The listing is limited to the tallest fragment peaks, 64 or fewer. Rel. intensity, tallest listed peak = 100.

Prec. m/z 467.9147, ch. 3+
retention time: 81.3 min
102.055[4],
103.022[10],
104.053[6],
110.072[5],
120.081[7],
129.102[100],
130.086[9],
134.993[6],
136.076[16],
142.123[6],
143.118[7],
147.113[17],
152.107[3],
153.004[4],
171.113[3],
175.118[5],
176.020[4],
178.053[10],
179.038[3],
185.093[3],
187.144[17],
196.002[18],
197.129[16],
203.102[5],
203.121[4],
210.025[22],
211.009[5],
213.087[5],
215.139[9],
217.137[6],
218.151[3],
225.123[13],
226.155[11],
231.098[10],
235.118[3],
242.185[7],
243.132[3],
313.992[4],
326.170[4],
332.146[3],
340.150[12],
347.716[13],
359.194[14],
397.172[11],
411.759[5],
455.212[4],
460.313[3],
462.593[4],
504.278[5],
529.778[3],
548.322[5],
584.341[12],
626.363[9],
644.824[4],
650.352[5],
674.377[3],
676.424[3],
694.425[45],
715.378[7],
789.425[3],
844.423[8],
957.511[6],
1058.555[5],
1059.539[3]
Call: LTETLEMPKPDK - 0.99
Monoisotopic mass: 1400.7221 Da
Backbone bonds with an ion: 9 of 11
Observed mass: 1400.722 Da
Residues the ladder does not order: P8-K9, P10-D11
Annotated peaks:
* 102.055 = imm. E
* 104.053 = imm. M
* 129.102 = y1-H2O
* 130.086 = y1-NH3
* 147.113 = y1
* 187.144 = a2
* 197.129 = b2-H2O
* 215.139 = b2
* 326.170 = b3-H2O
* 332.146 = TET internal
* 359.194 = y3
* 529.778 = y9^2
* 584.341 = y5
* 644.824 = y11^2
* 715.378 = y6
* 844.423 = y7
* 957.511 = y8
* 1058.555 = y9

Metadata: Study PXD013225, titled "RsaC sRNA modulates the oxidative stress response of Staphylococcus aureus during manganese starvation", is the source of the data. Origin (species): Staphylococcus aureus. Recorded for this sample: material: cytoplasmic proteins; method: label-free nanoLC-MS/MS. Proteins were cut into peptides with trypsin.